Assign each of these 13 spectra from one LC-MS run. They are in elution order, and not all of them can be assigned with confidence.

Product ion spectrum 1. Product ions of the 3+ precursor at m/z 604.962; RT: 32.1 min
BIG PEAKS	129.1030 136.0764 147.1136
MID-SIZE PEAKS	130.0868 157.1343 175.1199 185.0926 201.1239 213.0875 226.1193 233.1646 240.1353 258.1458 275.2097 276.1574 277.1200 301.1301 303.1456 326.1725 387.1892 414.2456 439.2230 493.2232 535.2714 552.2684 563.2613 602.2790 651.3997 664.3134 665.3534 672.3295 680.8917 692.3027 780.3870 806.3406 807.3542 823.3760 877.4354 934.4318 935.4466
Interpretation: YRNEENKPDLFEEK isolated at M+2
Estimated probability: 0.99
Matched peaks:
129.1030  y1-H2O
136.0764  Y immonium
147.1136  y1
130.0868  y1-NH3
877.4354  y7
692.3027  b5
258.1458  y2-H2O
806.3406  b6
213.0875  internal-PD
934.4318  b7
326.1725  internal-PDL
276.1574  y2
563.2613  b4
664.3134  a5
552.2684  y4
277.1200  internal-FE
439.2230  y7²⁺
387.1892  y3-H2O
303.1456  b2-NH3
780.3870  y6
185.0926  internal-PD-CO
665.3534  y5

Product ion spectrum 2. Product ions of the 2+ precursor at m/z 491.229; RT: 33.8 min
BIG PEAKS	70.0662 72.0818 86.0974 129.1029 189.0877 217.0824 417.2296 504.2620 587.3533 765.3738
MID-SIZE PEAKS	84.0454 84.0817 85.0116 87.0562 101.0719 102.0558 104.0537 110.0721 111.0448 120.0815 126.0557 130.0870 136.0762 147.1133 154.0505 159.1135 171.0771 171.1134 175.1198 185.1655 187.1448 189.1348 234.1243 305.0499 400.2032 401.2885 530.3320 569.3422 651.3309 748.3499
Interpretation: SENFSPMR[+14.0157]
Estimated probability: 0.85
Matched peaks:
189.0877  a2
217.0824  b2
504.2620  y4
765.3738  y6
417.2296  y3
70.0662  P immonium
87.0562  N immonium
120.0815  F immonium
400.2032  y3-NH3
651.3309  y5
102.0558  E immonium
84.0454  E-H2O immonium
748.3499  y6-NH3
104.0537  M immonium
189.1348  y1

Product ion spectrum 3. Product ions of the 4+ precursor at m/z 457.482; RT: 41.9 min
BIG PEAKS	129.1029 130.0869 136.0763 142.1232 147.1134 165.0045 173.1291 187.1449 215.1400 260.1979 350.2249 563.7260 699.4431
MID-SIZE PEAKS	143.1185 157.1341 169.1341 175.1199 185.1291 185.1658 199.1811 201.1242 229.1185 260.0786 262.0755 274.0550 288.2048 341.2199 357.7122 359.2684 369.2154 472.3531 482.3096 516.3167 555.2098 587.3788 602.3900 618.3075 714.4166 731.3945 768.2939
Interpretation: KDDHRDEDDIDLVIK isolated at M+1
Estimated probability: 0.90
Matched peaks:
129.1029  y1-H2O
147.1134  y1
130.0869  y1-NH3
260.1979  y2
563.7260  b9²⁺
587.3788  y5
359.2684  y3
555.2098  b9-NH3²⁺
472.3531  y4

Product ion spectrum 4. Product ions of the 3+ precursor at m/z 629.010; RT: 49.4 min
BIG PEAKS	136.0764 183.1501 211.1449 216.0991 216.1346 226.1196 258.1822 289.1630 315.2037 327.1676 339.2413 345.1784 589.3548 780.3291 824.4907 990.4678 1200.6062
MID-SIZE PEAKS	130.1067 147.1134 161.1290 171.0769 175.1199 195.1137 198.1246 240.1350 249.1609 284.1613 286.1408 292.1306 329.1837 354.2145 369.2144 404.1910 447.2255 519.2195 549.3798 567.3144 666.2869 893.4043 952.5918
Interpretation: SKEPIKPIPINFDDNR isolated at M+2
Estimated probability: 0.99
Matched peaks:
289.1630  y2
1200.6062  y10
990.4678  y8
216.1346  b2
780.3291  y6
345.1784  b3
339.2413  internal-PIK
327.1676  b3-H2O
404.1910  y3
666.2869  y5
198.1246  b2-H2O
549.3798  internal-PIKPI
175.1199  y1
519.2195  y4

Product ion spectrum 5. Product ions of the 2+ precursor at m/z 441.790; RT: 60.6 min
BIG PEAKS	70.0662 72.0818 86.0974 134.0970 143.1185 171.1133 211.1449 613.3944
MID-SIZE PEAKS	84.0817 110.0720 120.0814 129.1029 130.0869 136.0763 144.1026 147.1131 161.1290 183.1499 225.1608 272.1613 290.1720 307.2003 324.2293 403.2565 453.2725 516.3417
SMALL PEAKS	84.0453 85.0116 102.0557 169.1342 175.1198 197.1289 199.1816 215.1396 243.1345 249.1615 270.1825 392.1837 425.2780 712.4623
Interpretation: GLVPLLE[+14.0157]K
Estimated probability: 0.80
Could also be: GLVPLLEK[+14.0157] (confidence 0.05)
The site of the modification is ambiguous.
Matched peaks for the leading candidate:
72.0818  V immonium
143.1185  a2
86.0974  L/I immonium
171.1133  b2
613.3944  y5
211.1449  internal-PL
70.0662  P immonium
129.1029  y1-H2O
403.2565  y3
183.1499  internal-PL-CO
290.1720  y2
272.1613  y2-H2O
84.0817  K-NH3 immonium
324.2293  internal-PLL
307.2003  y5²⁺
516.3417  y4
147.1131  y1
130.0869  y1-NH3
197.1289  internal-VP
712.4623  y6
270.1825  b3
169.1342  internal-VP-CO

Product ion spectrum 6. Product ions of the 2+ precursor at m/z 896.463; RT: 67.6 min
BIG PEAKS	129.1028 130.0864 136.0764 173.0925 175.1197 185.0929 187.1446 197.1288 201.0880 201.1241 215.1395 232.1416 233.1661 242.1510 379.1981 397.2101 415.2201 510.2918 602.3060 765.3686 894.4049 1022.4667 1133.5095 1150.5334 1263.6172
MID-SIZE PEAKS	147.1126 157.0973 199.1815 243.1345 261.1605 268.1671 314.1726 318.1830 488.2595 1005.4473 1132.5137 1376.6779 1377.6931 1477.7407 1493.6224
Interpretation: EAITLLQQEYNQQGR isolated at M+1
Estimated probability: 0.99
Matched peaks:
1150.5334  y9
136.0764  Y immonium
397.2101  b4-H2O
1263.6172  y10
1022.4667  y8
175.1197  y1
215.1395  internal-IT
201.0880  b2
242.1510  internal-LQ
1133.5095  y9-NH3
765.3686  y6
232.1416  y2
187.1446  internal-IT-CO
894.4049  y7
415.2201  b4
510.2918  b5-H2O
173.0925  a2
602.3060  y5
197.1288  internal-IT-H2O
1477.7407  y12
1132.5137  y9-H2O
488.2595  y4
1377.6931  y11 13C
1005.4473  y8-NH3
314.1726  b3
1376.6779  y11

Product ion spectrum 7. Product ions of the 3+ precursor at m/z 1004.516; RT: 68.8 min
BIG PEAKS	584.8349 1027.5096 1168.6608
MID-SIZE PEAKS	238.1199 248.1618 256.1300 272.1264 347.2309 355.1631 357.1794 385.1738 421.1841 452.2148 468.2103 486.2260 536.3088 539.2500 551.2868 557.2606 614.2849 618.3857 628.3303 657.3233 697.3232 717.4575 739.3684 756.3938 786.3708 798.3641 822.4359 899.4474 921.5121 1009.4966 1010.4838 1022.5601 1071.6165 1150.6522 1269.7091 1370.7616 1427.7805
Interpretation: DGVQKEELQPSAETAGTTPPQEVGTLVTK isolated at M+1
Estimated probability: 0.99
Matched peaks:
1168.6608  y11
584.8349  y11²⁺
1027.5096  b9
899.4474  b8
385.1738  b7-NH3²⁺
1071.6165  y10
1427.7805  y14
248.1618  y2
618.3857  y6
551.2868  internal-PPQEV
452.2148  internal-PPQE
786.3708  b7
272.1264  b3
657.3233  b6
1010.4838  b9-NH3
1009.4966  b9-H2O
1269.7091  y12
486.2260  internal-PSAET
256.1300  b5-NH3²⁺
1150.6522  y11-H2O
557.2606  internal-PSAETA
355.1631  internal-PQE
536.3088  y10²⁺
347.2309  y3
357.1794  internal-QEV
1370.7616  y13
717.4575  y7

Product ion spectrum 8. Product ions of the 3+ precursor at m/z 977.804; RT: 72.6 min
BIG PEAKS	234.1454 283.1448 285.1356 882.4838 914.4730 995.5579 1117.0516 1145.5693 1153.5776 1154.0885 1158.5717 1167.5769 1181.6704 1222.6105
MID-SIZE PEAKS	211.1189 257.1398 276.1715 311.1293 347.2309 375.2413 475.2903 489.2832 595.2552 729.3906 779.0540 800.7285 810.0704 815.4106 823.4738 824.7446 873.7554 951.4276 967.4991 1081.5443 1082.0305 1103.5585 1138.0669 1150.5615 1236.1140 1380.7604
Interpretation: FKVNMTDDRLTRPVEETEATHFYE isolated at M+3
Estimated probability: 0.90
Matched peaks:
1158.5717  b20-H2O²⁺
1167.5769  b20²⁺
1117.0516  b19²⁺
311.1293  y2
1236.1140  b21²⁺
951.4276  b8
276.1715  b2
489.2832  b4
1081.5443  b18²⁺
375.2413  b3
595.2552  y4

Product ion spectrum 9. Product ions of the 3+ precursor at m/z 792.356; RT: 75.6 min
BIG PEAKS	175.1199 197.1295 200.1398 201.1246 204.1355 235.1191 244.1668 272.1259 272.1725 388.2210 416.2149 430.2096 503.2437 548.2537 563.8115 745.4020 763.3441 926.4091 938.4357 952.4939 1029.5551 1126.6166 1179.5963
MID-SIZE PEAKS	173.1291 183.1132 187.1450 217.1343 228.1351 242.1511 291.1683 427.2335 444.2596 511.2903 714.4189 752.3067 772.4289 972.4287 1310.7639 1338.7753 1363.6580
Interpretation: IQNGEEFATMAQQYSQC[+57.0215]PSGK isolated at M+1
Estimated probability: 0.65
Could also be: IQN[+0.9840]GEEFATMAQQYSQC[+57.0215]PSGK (confidence 0.20)
Deamidation and a 13C precursor both add about 1 Da.
Matched peaks for the leading candidate:
388.2210  y4
763.3441  y7
926.4091  y8
548.2537  y5
204.1355  y2
242.1511  b2
291.1683  y3

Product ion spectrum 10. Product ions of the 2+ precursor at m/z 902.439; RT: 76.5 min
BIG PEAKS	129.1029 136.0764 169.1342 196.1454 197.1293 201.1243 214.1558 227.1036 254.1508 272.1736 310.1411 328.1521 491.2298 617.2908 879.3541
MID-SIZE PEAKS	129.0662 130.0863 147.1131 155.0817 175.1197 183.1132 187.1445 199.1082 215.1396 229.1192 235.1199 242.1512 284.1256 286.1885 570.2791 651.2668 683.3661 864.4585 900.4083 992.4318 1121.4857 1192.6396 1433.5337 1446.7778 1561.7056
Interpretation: QIPETIELPMC[+57.0215]PSC[+57.0215]K isolated at M+1
Estimated probability: 0.95
Matched peaks:
879.3541  y7
214.1558  a2
491.2298  y4
129.1029  y1-H2O
310.1411  internal-PET-H2O
328.1521  internal-PET
992.4318  y8
147.1131  y1
570.2791  internal-PETIE
1121.4857  y9
651.2668  y5
242.1512  b2
1561.7056  y13
130.0863  y1-NH3
683.3661  internal-PETIEL

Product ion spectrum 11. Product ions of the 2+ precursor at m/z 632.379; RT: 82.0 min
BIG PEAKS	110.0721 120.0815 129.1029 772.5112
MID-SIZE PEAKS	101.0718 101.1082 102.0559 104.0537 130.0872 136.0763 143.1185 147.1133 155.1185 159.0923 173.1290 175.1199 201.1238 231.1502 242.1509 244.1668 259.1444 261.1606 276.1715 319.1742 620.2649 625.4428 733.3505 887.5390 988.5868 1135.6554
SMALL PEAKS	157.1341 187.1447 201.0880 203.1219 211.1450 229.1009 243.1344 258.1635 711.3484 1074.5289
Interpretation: KFTDFPLLIR[+14.0157]
Estimated probability: 0.30
Matched peaks:
772.5112  y6
120.0815  F immonium
988.5868  y8
625.4428  y5
1135.6554  y9
101.1082  a1
276.1715  b2
887.5390  y7
259.1444  b2-NH3
258.1635  b2-H2O

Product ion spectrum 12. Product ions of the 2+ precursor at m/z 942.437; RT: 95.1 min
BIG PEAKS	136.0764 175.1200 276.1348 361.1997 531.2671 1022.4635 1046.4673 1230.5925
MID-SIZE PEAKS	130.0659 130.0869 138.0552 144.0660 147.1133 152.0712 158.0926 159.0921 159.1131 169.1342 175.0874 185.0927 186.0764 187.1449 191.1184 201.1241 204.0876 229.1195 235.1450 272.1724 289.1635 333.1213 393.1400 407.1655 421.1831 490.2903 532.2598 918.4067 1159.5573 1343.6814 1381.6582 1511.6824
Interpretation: DGYGFIAIQANQEDWR isolated at M+1
Estimated probability: 0.90
Matched peaks:
136.0764  Y immonium
361.1997  y2
1230.5925  y10
175.1200  y1
1046.4673  y8
159.0921  W immonium
1343.6814  y11
1159.5573  y9
393.1400  b4
918.4067  y7
158.0926  y1-NH3

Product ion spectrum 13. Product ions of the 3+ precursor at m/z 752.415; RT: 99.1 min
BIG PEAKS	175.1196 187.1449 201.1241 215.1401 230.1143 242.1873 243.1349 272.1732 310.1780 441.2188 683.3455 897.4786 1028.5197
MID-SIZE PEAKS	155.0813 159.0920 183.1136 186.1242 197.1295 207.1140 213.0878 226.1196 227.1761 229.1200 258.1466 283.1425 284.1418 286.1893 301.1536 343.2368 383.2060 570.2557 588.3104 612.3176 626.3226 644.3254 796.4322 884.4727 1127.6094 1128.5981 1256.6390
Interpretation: LKTIDGKEIEVMTLLEMYK isolated at M+1
Estimated probability: 0.99
Matched peaks:
242.1873  b2
310.1780  y2
897.4786  y7
441.2188  y3
683.3455  y5
1028.5197  y8
570.2557  y4
1127.6094  prec²⁺
796.4322  y6
1256.6390  y10
343.2368  b3
301.1536  internal-DGK

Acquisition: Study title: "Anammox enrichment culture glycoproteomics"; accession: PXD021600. Organisms in this study: Candidatus Kuenenia stuttgartensis and Candidatus Brocadia sapporoensis. The protease here was trypsin. The instrument in this experiment was Q Exactive; ions were fragmented by HCD.